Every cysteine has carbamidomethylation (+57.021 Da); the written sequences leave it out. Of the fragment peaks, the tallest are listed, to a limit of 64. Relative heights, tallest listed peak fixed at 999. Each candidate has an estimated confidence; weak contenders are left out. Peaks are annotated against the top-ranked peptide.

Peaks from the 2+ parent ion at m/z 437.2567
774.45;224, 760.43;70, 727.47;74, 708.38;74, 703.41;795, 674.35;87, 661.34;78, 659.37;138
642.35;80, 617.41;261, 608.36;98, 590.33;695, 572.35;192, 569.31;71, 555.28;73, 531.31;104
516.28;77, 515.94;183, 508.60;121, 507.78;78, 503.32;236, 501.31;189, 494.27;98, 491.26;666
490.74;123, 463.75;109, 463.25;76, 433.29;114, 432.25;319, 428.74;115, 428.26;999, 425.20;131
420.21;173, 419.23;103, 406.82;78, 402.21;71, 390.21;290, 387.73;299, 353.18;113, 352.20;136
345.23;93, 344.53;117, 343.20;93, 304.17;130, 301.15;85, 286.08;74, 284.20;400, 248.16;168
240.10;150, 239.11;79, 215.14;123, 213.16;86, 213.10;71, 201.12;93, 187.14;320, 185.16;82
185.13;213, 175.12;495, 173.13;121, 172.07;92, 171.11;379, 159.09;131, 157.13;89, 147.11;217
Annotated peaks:
147.11 y1 +K
248.16 y2 +T
432.25 y4 +PS
531.31 y5 +V
659.37 y6 +Q
215.14 b2 +TL
642.35 y6-NH3
187.14 a2
428.74 parent-NH3++
Ranked matches:
1) TLQVPSTK (prob. 0.90)
Modifications: none | Molecular formula: C38H68N10O13 | Monoisotopic mass: 872.4967 Da | Precursor mass error: +2.4 ppm | Intensity explained: 13% | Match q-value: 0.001 | Organism: Toxoplasma gondii | Precursor neutral mass: 872.499 Da | Residues the ladder does not order: T1-L2, P5-S6

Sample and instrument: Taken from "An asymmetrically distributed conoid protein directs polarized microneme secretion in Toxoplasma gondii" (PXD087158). organism=Toxoplasma gondii ME49. The sample: extract: streptavidin enrichment of biotinylated proteins, in-gel tryptic digest. Digest: trypsin.